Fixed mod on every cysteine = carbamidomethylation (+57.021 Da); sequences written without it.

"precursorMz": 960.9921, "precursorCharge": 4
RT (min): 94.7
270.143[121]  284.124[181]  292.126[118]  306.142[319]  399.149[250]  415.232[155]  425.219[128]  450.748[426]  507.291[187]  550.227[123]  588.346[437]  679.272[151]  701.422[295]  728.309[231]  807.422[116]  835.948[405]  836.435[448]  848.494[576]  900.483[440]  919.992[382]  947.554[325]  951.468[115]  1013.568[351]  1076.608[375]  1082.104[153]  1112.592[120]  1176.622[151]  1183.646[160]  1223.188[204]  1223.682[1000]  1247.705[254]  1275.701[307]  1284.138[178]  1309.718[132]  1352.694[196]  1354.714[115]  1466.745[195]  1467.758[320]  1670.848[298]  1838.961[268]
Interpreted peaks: 1112.59 y10+, 1183.65 y11+, 835.95 y16++, 1838.96 y18+, 919.99 y18++, 415.23 b8++, 900.48 b9+, 450.75 b9++, 1013.57 b10+, 507.29 b10++, 1176.62 b11+, 1275.70 b12+, 1247.71 a12+, 270.14 int(PAT), 284.12 int(PAD), 399.15 int(PADD)
Possible peptides:
- RGSITSVQAIYVPADDLTDPAPATAFAHLDATTVLSR: strong
Molecular formula: C169H270N46O56; Calculated monoisotopic mass: 3839.9694 Da; Mass error: -7.8 ppm; Explained intensity: 39%; Cleavages seen: 9 of 36; Precursor neutral mass: 3839.939 Da

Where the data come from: The specimen is from Nitrospira moscoviensis. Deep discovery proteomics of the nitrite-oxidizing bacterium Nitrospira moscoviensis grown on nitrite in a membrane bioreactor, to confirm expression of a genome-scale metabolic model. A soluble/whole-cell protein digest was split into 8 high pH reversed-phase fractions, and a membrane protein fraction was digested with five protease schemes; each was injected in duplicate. Sample details: run type: fraction series; strain: M-1; genome: NZ_CP011801.1; material: cells; medium: NOB mineral salts medium with nitrite; setting: membrane bioreactor, steady state; extract: soluble protein fraction, high pH reversed-phase fractionated; fraction: high pH fraction 8. enzyme=trypsin. Spectra were acquired on Q Exactive.